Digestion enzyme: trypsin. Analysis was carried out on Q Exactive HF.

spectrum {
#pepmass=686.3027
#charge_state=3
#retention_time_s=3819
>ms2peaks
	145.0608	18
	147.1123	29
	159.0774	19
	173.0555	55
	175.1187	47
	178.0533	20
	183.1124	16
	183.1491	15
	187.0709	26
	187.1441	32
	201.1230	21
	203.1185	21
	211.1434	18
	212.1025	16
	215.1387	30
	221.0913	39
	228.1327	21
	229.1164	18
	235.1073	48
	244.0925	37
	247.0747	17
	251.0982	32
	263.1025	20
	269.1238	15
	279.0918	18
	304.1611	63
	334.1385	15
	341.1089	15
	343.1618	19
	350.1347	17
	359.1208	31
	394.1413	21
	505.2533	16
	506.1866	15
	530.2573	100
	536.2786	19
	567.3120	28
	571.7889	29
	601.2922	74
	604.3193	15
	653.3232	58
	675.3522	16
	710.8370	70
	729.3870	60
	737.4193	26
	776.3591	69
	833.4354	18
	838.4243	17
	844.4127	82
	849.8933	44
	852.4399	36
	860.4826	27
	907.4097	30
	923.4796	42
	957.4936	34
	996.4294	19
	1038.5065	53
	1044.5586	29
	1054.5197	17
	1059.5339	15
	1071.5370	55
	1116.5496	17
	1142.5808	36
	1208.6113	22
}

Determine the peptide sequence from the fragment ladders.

In neutral form, the 3+ precursor at m/z 686.3027 has a mass of 2055.886 Da.

y ions in order from the C-terminus, measured from water plus a proton (19.018):
y1 175.1187: +156.1009 = R
y2 304.1611: +129.0424 = E
y4 530.2573: +226.0962 = tentatively E + P, order unknown
y5 601.2922: +71.0349 = A
y6 729.3870: +128.0948 = K
y7 844.4127: +115.0257 = D
y8 957.4936: +113.0809 = L/I
y9 1071.5370: +114.0434 = N
y10 1142.5808: +71.0438 = A
How far from the last y ion to MH+? 914.31 = residues not identified by this step

Beginning at a proton (1.007), read the b ions from the N-terminus:
b2 173.0555: +172.0482 = tentatively D + G, order unknown
b3 244.0925: +71.0370 = A
b4 359.1208: +115.0283 = D
b5 506.1866: +147.0658 = F

b 506.1866 plus y 1142.5808 differs from the neutral mass plus two protons by 409.13 = residues not identified by this step

Result: <172.0482>ADF<409.13>ANLDKA<226.0962>ER, incomplete where a mass is shown. Any L could be I.

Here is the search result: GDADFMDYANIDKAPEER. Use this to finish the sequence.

172.0482 Da is GD, whose residues add up to 172.048.
409.13 Da is MDY, whose residues add up to 409.131.
226.0962 Da is PE, whose residues add up to 226.095.
Whole peptide: calculated 2055.884 Da, measured 2055.886.

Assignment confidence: 0.99
Marked peaks: 175.1187: y1; 304.1611: y2; 530.2573: y4; 601.2922: y5; 729.3870: y6; 844.4127: y7; 957.4936: y8; 1071.5370: y9; 536.2786: y9 2+; 1142.5808: y10; 571.7889: y10 2+; 653.3232: y11 2+; 710.8370: y12 2+; 776.3591: y13 2+; 849.8933: y14 2+; 907.4097: y15 2+; 173.0555: b2; 244.0925: b3; 359.1208: b4; 506.1866: b5; 1054.5197: y9-NH3; 341.1089: b4-H2O; 145.0608: a2; 159.0774: int(DA-CO); 187.0709: int(DA); 201.1230: int(ID-CO); 228.1327: int(NI); 229.1164: int(ID); 235.1073: int(YA); 247.0747: int(MD); 263.1025: int(DF); 334.1385: int(ADF); 343.1618: int(NID); 350.1347: int(DYA); 394.1413: int(DFM)